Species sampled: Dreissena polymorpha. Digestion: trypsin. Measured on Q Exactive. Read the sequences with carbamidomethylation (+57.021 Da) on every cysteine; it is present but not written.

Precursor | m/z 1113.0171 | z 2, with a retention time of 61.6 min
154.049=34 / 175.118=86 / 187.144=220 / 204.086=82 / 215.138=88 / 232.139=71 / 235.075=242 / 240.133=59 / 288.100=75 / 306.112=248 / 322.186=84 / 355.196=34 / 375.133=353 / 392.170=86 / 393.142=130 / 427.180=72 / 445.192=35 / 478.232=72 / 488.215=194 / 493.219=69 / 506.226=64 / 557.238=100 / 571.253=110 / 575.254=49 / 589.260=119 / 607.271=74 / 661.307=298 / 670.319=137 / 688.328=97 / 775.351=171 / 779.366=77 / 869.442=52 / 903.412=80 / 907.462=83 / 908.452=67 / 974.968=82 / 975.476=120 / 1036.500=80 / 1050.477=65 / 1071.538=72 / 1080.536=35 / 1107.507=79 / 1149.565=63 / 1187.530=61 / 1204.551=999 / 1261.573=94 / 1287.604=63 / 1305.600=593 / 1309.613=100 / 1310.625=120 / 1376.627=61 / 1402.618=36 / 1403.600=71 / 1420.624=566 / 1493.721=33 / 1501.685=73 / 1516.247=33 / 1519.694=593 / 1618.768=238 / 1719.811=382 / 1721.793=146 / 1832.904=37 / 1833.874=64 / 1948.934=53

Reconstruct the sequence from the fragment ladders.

At charge 2+, a precursor m/z of 1113.0171 gives a neutral mass of 2224.020 Da.

y series | from C-terminus | start H2O + H+ (19.018):
y1 175.118: +156.100 = R
y2 232.139: +57.021 = G
y3 392.170: +160.031 = C(+57.02)
y4 493.219: +101.049 = T
y6 661.307: +168.088 = a gap that fits A + P (order open)
y7 775.351: +114.044 = N
y8 903.412: +128.061 = Q
y9 1050.477: +147.065 = F
y10 1107.507: +57.030 = G
y11 1204.551: +97.044 = P
y12 1305.600: +101.049 = T
y13 1420.624: +115.024 = D
y14 1519.694: +99.070 = V
y15 1618.768: +99.074 = V
y16 1719.811: +101.043 = T
y17 1832.904: +113.093 = L/I
What is left from the last y ion to MH+: 392.12 = unidentified residues

b series (read from the N-terminus; start 1.007, a proton):
b2 235.075: +234.068 = a gap that fits M(+15.99) + S (order open)
b3 306.112: +71.037 = A
b4 393.142: +87.030 = S
b5 506.226: +113.084 = L/I
b6 607.271: +101.045 = T
b? 1833.874: +1226.603 = unidentified residues
What is left from the last b ion to MH+ less water: 373.14 = unidentified residues

From these steps alone: (234.068 Da)ASLTVVDTPGFQN(168.088 Da)TCGR. L stands for leucine or isoleucine, which have the same mass.

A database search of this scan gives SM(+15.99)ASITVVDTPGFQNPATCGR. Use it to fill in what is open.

Gap 234.068 -> SM(+15.99) (234.067)
Gap 168.088 -> PA (168.090)
Total: 2224.025 Da calculated, 2224.020 Da from the precursor.

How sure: 0.99
Peak labels:
175.118	y1
232.139	y2
392.170	y3
493.219	y4
661.307	y6
775.351	y7
903.412	y8
1050.477	y9
1107.507	y10
1204.551	y11
1305.600	y12
1420.624	y13
1519.694	y14
1618.768	y15
1719.811	y16
1832.904	y17
235.075	b2
306.112	b3
393.142	b4
506.226	b5
607.271	b6
1833.874	b18
1187.530	y11-NH3
1402.618	y13-H2O
1403.600	y13-NH3
1501.685	y14-H2O
288.100	b3-H2O
375.133	b4-H2O
488.215	b5-H2O
589.260	b6-H2O
688.328	b7-H2O
478.232	a5
187.144	int IT-CO
215.138	int IT